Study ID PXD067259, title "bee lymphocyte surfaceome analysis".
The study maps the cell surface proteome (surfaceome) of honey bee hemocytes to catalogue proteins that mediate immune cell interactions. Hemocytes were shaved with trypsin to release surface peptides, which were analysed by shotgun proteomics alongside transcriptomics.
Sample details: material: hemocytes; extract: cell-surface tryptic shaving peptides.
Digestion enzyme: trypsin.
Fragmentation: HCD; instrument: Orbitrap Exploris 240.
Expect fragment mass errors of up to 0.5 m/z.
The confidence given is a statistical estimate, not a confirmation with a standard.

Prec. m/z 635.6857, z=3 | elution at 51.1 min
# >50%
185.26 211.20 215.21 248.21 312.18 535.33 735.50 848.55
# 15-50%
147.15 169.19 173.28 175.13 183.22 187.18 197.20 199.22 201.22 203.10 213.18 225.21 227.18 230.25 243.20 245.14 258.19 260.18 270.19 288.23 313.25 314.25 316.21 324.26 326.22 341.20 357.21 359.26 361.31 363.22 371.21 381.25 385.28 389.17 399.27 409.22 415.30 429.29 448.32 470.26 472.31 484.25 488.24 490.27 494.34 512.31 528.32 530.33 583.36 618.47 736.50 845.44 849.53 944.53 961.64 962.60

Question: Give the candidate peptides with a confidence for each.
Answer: ELSSLAEDVIIVTSSLTK
Confidence: secure, 99%
Competing matches: none

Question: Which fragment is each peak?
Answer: 735.50 (y7) | 848.55 (y8) | 215.21 (a2) | 248.21 (y2) | 312.18 (b3-18) | 535.33 (y5) | 736.50 (y7+i) | 361.31 (y3) | 512.31 (b5-18) | 448.32 (y4) | 849.53 (y8+i) | 583.36 (b6-18) | 147.15 (y1) | 961.64 (y9) | 399.27 (b4-18) | 243.20 (b2) | 845.44 (b8) | 225.21 (b2-18) | 962.60 (y9+i) | 944.53 (b9) | 530.33 (b5)

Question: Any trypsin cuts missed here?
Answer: Missed cleavages: none.

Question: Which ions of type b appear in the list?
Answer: b2, b5, b8 and b9.

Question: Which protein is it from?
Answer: Coatomer subunit gamma (412083, A0A7M7GMC3), residues 117 to 134.

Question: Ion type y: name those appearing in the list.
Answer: y1, y2, y3, y4, y5, y7, y8 and y9.